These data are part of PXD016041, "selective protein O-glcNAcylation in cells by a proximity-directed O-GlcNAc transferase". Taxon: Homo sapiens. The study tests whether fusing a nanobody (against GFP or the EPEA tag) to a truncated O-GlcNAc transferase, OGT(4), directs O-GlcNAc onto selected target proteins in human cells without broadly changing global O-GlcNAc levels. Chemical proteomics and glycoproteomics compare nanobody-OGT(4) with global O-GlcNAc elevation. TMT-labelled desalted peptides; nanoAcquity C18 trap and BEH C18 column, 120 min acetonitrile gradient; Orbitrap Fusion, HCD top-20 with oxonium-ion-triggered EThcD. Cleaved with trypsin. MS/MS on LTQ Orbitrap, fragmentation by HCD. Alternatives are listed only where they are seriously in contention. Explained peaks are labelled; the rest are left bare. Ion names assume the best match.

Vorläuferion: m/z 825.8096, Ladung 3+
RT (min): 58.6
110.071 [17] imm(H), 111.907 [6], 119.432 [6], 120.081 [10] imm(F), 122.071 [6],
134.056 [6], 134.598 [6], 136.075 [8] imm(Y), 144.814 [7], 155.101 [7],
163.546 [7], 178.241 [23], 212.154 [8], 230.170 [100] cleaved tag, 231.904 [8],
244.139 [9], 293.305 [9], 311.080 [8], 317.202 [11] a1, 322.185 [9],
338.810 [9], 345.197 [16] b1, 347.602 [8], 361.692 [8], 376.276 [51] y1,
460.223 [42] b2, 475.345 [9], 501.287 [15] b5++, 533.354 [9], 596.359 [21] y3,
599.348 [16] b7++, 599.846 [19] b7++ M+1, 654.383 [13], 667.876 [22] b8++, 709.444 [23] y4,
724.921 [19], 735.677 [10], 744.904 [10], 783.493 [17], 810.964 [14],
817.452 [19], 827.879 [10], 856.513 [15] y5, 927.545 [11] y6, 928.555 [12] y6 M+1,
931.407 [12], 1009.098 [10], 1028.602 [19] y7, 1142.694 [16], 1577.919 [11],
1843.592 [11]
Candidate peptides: {"(tmt)-DDPSK(tmt)PVHLTAFLGYK(tmt)": "very high"}
Modified residues: a TMT 6/10/11-plex tag on the N-terminus, a TMT 6/10/11-plex tag on K5 and a TMT 6/10/11-plex tag on K16
Chemical formula: C107[13C]12H186N23[15N]3O30
Precursor mass error: -2.9 ppm
Matched intensity: 56%
Bonds covered: 11 of 15
Protein match: Large ribosomal subunit protein uL3 (RPL3, P39023)
Position in protein: 35-50
Measured neutral mass: 2474.407 Da
Residues the ladder does not order: P3-K5, P6-V7, G14-Y15